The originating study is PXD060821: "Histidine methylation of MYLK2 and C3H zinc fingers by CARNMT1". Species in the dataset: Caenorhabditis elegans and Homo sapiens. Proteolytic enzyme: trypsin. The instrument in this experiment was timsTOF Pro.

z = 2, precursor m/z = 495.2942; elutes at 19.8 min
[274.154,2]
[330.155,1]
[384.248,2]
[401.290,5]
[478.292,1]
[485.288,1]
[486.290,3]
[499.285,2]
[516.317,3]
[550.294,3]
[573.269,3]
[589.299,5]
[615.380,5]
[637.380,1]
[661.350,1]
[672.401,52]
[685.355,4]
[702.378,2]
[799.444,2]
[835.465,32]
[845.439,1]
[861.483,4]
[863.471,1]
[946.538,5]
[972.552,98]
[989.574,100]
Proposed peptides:
#1 [+26.0157]-KYGVDLIR (0.65)
Neutral mass: 988.574 Da
Fragment annotation: 989.574 (p), 672.401 (y_6), 835.465 (y_7), 589.299 (b_5), 401.290 (y_3), 615.380 (y_5), 685.355 (b_6-17), 486.290 (p-18^2+), 516.317 (y_4), 702.378 (b_6), 499.285 (y_4-17)